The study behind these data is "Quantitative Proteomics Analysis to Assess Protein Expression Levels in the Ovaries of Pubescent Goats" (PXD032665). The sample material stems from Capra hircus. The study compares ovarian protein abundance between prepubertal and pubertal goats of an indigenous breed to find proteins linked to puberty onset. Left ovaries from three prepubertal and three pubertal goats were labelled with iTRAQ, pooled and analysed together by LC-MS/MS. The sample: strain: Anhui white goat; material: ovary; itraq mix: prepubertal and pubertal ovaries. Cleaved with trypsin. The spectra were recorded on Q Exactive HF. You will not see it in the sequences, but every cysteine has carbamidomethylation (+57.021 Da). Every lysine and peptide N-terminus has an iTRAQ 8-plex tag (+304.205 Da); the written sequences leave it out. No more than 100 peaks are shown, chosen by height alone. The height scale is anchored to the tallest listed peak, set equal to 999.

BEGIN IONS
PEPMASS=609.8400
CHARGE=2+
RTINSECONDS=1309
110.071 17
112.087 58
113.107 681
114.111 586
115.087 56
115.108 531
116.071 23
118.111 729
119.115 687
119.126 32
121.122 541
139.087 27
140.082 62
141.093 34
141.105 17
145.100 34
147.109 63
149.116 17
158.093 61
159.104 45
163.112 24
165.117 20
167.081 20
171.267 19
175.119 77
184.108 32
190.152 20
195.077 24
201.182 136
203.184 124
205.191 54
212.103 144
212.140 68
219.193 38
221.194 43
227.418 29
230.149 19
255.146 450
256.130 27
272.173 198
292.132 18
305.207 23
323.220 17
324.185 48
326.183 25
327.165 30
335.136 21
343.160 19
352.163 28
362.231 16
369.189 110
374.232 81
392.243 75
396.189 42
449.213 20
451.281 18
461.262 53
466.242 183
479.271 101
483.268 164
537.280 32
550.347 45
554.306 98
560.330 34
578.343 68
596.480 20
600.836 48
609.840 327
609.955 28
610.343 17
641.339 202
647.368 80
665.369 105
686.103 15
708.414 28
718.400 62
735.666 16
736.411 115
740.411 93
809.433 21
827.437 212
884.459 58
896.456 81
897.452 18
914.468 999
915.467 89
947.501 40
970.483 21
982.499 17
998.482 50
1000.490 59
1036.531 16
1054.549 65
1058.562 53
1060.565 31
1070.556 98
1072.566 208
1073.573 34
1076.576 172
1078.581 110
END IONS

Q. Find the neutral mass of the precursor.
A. First m/z − 1.00728, then × 2: 1217.665 Da.

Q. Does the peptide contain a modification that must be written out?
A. No.

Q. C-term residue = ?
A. Arginine (R)

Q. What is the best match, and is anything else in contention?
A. SSVSAPNPR [high, 99%]

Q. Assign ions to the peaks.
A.
112.09 R-NH3 immonium
113.11 reporter ion
114.11 reporter ion
115.11 reporter ion
118.11 reporter ion
119.12 reporter ion
121.12 reporter ion
158.09 y1-NH3
175.12 y1
184.11 int PN-CO
212.10 int PN
255.15 y2-NH3
256.13 int SAP
272.17 y2
369.19 y3-NH3
392.24 b1
451.28 a2
461.26 b2-H2O
466.24 y4-NH3
479.27 b2
483.27 y4
537.28 y5-NH3
550.35 a3
554.31 y5
560.33 b3-H2O
578.34 b3
600.84 parent-H2O 2+
609.84 parent 2+
610.34 parent 2+ M+1
641.34 y6
647.37 b4-H2O
665.37 b4
718.40 b5-H2O
736.41 b5
740.41 y7
809.43 y8-H2O
827.44 y8
947.50 b7

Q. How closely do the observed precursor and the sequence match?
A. Against the calculated m/z of 609.8408, the error is -1.4 ppm.